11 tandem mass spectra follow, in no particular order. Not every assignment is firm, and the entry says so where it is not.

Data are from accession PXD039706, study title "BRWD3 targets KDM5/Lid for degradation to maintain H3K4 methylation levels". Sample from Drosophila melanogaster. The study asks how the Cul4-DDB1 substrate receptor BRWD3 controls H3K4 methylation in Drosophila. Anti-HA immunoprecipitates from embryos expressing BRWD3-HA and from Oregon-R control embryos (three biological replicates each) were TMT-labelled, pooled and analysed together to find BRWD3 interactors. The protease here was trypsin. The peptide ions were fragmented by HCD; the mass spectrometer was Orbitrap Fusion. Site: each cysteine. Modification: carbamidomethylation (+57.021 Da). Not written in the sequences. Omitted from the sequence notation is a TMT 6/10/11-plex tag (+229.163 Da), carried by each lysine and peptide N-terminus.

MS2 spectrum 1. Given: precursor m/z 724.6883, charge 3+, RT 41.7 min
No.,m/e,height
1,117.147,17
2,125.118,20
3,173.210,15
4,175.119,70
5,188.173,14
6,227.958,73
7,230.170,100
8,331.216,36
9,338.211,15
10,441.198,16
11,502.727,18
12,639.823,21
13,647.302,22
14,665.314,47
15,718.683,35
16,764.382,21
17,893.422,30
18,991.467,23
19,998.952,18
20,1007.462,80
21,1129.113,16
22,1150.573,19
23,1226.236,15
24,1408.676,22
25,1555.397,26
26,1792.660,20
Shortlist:
* TSCSVEQAEECKER at M+1 [0.90]
Peaks accounted for: y1 = 175.12, cleaved tag = 230.17, b1 = 331.22, y8++ = 639.82, b4-H2O = 647.30, b4 = 665.31, precursor-NH3+++ = 718.68, b5 = 764.38, b6 = 893.42, y7 = 1150.57

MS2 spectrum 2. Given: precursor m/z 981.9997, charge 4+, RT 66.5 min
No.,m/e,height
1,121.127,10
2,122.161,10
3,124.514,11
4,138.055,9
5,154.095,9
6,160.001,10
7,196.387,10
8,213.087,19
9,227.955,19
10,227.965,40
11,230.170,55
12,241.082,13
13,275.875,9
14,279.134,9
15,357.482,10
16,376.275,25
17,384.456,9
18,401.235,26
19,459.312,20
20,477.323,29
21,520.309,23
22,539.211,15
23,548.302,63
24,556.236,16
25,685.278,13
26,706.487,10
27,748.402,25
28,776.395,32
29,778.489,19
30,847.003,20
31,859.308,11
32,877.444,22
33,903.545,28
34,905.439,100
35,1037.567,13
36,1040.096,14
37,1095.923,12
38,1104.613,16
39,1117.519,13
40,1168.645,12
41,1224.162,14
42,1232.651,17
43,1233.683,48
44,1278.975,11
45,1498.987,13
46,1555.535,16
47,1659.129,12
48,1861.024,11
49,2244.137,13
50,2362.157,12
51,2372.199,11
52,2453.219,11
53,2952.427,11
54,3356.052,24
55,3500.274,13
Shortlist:
* GNFPMEPDTNQEQEDGTLTKPVSGDTSLTK at M+1 [0.80]
Peaks accounted for: int PD = 213.09, cleaved tag = 230.17, y1 = 376.28, b2 = 401.24, y2-H2O = 459.31, y2 = 477.32, a3 = 520.31, b3 = 548.30, int PDTNQ = 556.24, int PDTNQE = 685.28, a5 = 748.40, b5 = 776.40, y5 = 778.49, a6 = 877.44, b6 = 905.44, y8 = 1037.57, b8 = 1117.52, y19++ = 1232.65, y10 = 1233.68

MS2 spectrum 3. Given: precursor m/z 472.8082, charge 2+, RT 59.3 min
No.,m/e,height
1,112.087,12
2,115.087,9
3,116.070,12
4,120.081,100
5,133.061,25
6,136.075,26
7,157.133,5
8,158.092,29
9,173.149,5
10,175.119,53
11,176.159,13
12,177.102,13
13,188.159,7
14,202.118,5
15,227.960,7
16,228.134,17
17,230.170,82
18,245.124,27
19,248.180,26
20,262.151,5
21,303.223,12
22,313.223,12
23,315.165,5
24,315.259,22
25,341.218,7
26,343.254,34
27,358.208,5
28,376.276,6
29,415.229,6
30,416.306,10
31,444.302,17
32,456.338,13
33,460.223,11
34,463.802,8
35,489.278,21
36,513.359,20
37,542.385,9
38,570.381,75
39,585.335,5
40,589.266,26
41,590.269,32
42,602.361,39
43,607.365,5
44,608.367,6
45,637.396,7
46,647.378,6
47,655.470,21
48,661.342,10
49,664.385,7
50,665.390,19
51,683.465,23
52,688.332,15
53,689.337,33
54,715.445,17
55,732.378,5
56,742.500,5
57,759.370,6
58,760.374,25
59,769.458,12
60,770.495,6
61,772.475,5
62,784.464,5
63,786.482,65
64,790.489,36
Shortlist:
* ILGGLSR [0.99]
Peaks accounted for: imm. R-NH3 = 112.09, y1-NH3 = 158.09, y1 = 175.12, int LGG = 228.13, cleaved tag = 230.17, y2-NH3 = 245.12, y2 = 262.15, int GGLS = 315.17, a1 = 315.26, int LGGL = 341.22, b1 = 343.25, y3-NH3 = 358.21, y4-NH3 = 415.23, b2 = 456.34, precursor-H2O++ = 463.80, y5 = 489.28, b3 = 513.36, a4 = 542.39, b4 = 570.38, y6-NH3 = 585.34, y6 = 602.36, a5 = 655.47, b5 = 683.47, a6 = 742.50, b6 = 770.50

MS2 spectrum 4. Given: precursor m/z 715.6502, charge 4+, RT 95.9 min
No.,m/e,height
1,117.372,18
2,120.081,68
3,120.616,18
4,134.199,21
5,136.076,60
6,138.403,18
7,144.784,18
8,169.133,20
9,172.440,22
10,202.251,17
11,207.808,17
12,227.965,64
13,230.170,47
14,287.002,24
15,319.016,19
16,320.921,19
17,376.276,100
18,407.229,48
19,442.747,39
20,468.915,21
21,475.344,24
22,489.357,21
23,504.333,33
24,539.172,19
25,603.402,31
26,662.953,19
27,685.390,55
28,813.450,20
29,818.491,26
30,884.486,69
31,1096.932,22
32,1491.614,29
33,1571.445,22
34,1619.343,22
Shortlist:
* NMPIQAIAYLIGPVQSDNTQVK at M+1 [0.80]
* NMPIQAIAYLIGPVQ(deam)SDNTQVK [0.05]
Peaks accounted for under the best match: imm. Y = 136.08, cleaved tag = 230.17, y1 = 376.28, y2 = 475.34, y3 = 603.40, b4 = 685.39, b5 = 813.45, y5 = 818.49, b6 = 884.49

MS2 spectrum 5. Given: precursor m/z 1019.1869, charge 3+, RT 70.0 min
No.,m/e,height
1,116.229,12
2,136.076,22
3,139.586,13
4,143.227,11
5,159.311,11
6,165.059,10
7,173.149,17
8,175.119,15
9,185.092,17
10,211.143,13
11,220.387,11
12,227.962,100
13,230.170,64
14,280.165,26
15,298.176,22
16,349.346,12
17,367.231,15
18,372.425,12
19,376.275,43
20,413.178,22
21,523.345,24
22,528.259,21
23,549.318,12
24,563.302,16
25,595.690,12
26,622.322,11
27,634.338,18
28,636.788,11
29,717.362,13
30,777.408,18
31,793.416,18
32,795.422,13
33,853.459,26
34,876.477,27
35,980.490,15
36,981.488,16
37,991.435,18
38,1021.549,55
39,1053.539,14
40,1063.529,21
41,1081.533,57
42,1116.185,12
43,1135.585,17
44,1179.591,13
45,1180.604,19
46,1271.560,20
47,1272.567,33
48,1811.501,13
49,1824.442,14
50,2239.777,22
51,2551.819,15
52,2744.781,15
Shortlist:
* GFEASTTGTPLSVGSPSNNPASNEFK at M+1 [0.90]
Peaks accounted for: cleaved tag = 230.17, int PLS-H2O = 280.17, int PLS = 298.18, y1 = 376.28, int PSNN = 413.18, y2 = 523.35, b3 = 563.30, b4 = 634.34, y11++ = 717.36, y5 = 853.46, b8 = 980.49, b8 13C = 981.49, y7 = 1021.55, a9 = 1053.54, b9-H2O = 1063.53, b9 = 1081.53, y8 = 1135.59

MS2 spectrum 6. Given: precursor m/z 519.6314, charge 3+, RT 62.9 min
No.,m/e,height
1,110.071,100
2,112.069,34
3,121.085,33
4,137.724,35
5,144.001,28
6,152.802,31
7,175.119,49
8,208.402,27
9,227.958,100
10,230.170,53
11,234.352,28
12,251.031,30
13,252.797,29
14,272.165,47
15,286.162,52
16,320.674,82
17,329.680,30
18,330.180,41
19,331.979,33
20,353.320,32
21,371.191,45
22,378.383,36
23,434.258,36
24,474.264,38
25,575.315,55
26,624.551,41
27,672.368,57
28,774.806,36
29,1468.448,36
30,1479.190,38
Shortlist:
* FGHSLLPTAVER at M+1 [0.99]
Peaks accounted for: imm. H = 110.07, y1 = 175.12, cleaved tag = 230.17, b3++ = 286.16, b4-H2O++ = 320.67, b4++ = 329.68, b4++ 13C = 330.18, b2 = 434.26, y4 = 474.26, y5 = 575.32, y6 = 672.37

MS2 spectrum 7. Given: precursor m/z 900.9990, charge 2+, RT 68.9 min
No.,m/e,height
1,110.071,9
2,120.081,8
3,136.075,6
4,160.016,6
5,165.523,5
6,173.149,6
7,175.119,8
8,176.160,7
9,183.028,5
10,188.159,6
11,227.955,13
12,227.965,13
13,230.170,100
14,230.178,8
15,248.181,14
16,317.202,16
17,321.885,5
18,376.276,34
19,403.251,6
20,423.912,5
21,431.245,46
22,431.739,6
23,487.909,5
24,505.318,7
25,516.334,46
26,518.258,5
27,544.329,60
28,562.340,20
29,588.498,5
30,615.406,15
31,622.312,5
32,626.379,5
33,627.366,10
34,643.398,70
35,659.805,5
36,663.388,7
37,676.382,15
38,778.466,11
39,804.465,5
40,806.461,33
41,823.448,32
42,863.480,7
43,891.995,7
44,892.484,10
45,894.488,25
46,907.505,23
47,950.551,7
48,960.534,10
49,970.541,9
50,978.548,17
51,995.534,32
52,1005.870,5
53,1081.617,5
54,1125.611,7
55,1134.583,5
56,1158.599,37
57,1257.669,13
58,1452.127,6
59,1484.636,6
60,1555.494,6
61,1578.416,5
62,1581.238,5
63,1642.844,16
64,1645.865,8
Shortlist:
* SNLVYTAFNGEK [0.99]
Peaks accounted for: imm. F = 120.08, imm. Y = 136.08, cleaved tag = 230.17, b1 = 317.20, y1 = 376.28, a2 = 403.25, b2 = 431.25, y2 = 505.32, a3 = 516.33, b3 = 544.33, y3 = 562.34, a4 = 615.41, b4 = 643.40, y4 = 676.38, a5 = 778.47, b5 = 806.46, y5 = 823.45, precursor-H2O++ = 892.00, precursor-NH3++ = 892.48, y6 = 894.49, b6 = 907.51, a7 = 950.55, b7-H2O = 960.53, b7 = 978.55, y7 = 995.53, b8 = 1125.61, y8 = 1158.60, y9 = 1257.67

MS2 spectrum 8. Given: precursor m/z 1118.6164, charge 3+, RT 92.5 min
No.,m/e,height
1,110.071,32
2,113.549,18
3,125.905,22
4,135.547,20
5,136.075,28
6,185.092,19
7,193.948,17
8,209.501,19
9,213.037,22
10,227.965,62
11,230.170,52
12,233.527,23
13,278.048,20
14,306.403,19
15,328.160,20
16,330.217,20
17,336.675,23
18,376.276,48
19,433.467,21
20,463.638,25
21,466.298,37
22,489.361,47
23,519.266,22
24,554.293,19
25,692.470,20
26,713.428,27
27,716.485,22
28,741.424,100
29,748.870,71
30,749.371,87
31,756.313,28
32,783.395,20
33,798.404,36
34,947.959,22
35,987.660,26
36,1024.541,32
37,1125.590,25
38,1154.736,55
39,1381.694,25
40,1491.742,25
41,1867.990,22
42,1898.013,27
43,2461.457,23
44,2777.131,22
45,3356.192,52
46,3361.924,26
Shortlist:
* HVFQPDATQQDVYAAVAQPLVENLLK at M+1 [0.90]
Peaks accounted for: imm. H = 110.07, imm. Y = 136.08, cleaved tag = 230.17, y1 = 376.28, b2 = 466.30, y2 = 489.36, b8-H2O++ = 554.29, a4 = 713.43, y4 = 716.49, b4 = 741.42, b11++ = 748.87, b11++ 13C = 749.37, b12++ = 798.40, b7 = 1024.54, b8 = 1125.59, y8 = 1154.74, b10 = 1381.69

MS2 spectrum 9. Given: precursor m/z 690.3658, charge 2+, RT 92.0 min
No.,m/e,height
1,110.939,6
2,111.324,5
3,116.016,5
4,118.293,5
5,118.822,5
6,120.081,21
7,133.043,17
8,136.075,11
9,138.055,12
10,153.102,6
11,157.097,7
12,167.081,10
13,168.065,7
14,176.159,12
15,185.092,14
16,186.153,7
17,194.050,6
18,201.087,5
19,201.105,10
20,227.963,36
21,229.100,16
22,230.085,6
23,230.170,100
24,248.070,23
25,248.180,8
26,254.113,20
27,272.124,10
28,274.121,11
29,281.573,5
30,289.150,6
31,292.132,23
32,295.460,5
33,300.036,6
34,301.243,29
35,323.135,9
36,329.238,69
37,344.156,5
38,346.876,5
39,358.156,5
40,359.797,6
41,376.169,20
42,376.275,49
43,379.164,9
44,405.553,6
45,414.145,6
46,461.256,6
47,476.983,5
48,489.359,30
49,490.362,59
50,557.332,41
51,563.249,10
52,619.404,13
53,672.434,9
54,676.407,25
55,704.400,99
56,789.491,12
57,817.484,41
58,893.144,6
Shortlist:
* VPMFLPSSCL [0.99]
Peaks accounted for: imm. F = 120.08, imm. C(cam) = 133.04, cleaved tag = 230.17, int PSS-H2O = 254.11, int PSS = 272.12, y2-H2O = 274.12, y2 = 292.13, a1 = 301.24, b1 = 329.24, int PMF = 376.17, y3 = 379.16, b3 = 557.33, y5 = 563.25, a4 = 676.41, b4 = 704.40, a5 = 789.49, b5 = 817.48

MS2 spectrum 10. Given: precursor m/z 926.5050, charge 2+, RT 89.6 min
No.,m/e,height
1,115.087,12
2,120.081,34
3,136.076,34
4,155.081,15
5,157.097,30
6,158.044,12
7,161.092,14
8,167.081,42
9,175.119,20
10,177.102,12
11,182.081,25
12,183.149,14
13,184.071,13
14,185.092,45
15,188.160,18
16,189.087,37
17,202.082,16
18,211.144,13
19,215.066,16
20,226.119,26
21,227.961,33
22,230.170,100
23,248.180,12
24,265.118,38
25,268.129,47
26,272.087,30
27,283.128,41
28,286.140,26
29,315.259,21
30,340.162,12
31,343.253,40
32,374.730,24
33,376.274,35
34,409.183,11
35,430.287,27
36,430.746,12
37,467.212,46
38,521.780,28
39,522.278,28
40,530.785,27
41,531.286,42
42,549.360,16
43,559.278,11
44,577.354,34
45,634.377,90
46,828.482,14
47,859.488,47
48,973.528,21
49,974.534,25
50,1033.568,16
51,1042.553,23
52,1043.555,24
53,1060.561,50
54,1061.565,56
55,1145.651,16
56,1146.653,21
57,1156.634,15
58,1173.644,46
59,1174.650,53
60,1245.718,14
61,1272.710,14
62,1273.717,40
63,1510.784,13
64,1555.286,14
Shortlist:
* LSFGPQNSLVLPSTY [0.99]
Peaks accounted for: imm. F = 120.08, imm. Y = 136.08, y1 = 182.08, cleaved tag = 230.17, y2-H2O = 265.12, int PST-H2O = 268.13, y2 = 283.13, int PST = 286.14, a1 = 315.26, int PQN = 340.16, b1 = 343.25, b2 = 430.29, y4 = 467.21, a3 = 549.36, b3 = 577.35, b4 = 634.38, b6 = 859.49, b7 = 973.53, b7 13C = 974.53, b8-H2O = 1042.55, b8-H2O 13C = 1043.56, b8 = 1060.56, b8 13C = 1061.57, a9 = 1145.65, a9 13C = 1146.65, b9 = 1173.64, b9 13C = 1174.65, b10 = 1272.71

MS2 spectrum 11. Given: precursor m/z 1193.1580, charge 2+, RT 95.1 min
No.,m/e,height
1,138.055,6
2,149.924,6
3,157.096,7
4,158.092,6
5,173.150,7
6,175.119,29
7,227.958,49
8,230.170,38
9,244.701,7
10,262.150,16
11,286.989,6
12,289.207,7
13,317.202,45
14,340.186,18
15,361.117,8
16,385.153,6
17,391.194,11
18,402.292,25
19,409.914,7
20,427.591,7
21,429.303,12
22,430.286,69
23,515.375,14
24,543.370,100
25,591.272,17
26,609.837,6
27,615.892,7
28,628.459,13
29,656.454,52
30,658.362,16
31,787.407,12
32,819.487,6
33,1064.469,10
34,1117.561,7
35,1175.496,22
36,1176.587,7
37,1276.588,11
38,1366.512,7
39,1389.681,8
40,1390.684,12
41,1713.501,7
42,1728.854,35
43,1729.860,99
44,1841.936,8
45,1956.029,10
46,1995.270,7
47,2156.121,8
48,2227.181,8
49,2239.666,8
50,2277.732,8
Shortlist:
* SILLPIELCSIEEGQALNR at M+1 [0.99]
Peaks accounted for: y1-NH3 = 158.09, y1 = 175.12, cleaved tag = 230.17, a1 = 289.21, b1 = 317.20, int PIE = 340.19, a2 = 402.29, b2 = 430.29, a3 = 515.38, b3 = 543.37, a4 = 628.46, b4 = 656.45, y6 = 658.36, y7 = 787.41, y11 = 1276.59, y12 = 1389.68, y12 13C = 1390.68, y15 = 1728.85, y15 13C = 1729.86, y16 = 1841.94